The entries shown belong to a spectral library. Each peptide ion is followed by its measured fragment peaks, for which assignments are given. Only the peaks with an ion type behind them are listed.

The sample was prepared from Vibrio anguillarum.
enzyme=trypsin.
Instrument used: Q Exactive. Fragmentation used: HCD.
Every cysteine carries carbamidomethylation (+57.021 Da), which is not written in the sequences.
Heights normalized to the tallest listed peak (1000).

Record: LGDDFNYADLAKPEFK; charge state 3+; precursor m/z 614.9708
(129.102 770) = y1-H2O
(130.086 208) = y1-NH3
(136.076 692) = imm. Y
(143.118 287) = a2
(147.113 301) = y1
(171.113 404) = b2
(276.169 113) = y2-H2O
(286.140 165) = b3
(288.083 278) = GDD internal
(294.181 713) = y2
(300.156 165) = ADL internal
(350.135 129) = YAD internal
(374.171 241) = PEF internal
(377.145 107) = DFN internal
(401.166 105) = b4
(502.265 93) = y4-H2O
(520.277 1000) = y4
(591.315 85) = y10^2
(648.377 140) = y5
(719.409 146) = y6
(832.494 142) = y7
(947.520 131) = y8
(1018.558 176) = y9
(1181.628 79) = y10
ID confidence: almost certain

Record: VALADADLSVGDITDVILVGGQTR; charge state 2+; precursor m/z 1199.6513
(171.113 338) = b2
(173.129 64) = LS-CO internal
(175.119 327) = y1
(185.129 253) = AL internal
(185.165 63) = VI-CO internal
(186.088 63) = GQ internal
(187.072 123) = AD internal
(201.123 91) = LS internal
(212.103 58) = QT-H2O internal
(213.160 56) = VI internal
(229.120 60) = DL internal
(230.113 133) = QT internal
(258.109 110) = ADA internal
(276.167 124) = y2
(284.197 237) = b3
(286.140 71) = GDI internal
(300.156 260) = LAD internal
(371.193 77) = ALAD internal
(373.136 128) = ADAD internal
(452.251 75) = b5-H2O
(470.261 257) = b5
(518.269 1000) = y5
(617.338 242) = y6
(730.420 360) = y7
(843.507 102) = y8
(1158.648 99) = y11
(1443.776 385) = y14
(1444.781 430) = y14 13C
(1629.880 201) = y16
ID confidence: almost certain